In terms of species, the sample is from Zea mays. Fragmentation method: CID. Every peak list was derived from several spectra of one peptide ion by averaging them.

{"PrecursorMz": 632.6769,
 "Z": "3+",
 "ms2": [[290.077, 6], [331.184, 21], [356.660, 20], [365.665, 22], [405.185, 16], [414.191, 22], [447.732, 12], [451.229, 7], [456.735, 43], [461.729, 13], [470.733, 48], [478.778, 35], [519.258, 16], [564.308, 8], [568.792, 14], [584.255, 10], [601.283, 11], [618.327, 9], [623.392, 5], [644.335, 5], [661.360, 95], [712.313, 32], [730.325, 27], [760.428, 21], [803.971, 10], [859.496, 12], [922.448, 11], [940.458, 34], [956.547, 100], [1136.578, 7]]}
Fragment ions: 451.229 -> y3, 564.308 -> y4, 661.360 -> y5, 331.184 -> y5^2, 760.428 -> y6, 859.496 -> y7, 956.547 -> y8, 478.778 -> y8^2, 803.971 -> y14^2, 290.077 -> b2, 730.325 -> b6, 365.665 -> b6^2, 414.191 -> b7^2, 940.458 -> b8, 470.733 -> b8^2, 519.258 -> b9^2, 1136.578 -> b10, 568.792 -> b10^2, 618.327 -> b11^2, 644.335 -> y5-NH3, 584.255 -> b5-H2O, 712.313 -> b6-H2O, 356.660 -> b6-H2O^2, 405.185 -> b7-H2O^2, 922.448 -> b8-H2O, 461.729 -> b8-H2O^2
Leading candidate: EC(cam)GVRQPLPVVPLFER [very strong, 99%]
Mods: carbamidomethylation on C2
Bond coverage: 9 of 15
Protein: Phosphoenolpyruvate carboxylase 1 (PEP1, P04711)
Taxon: Zea mays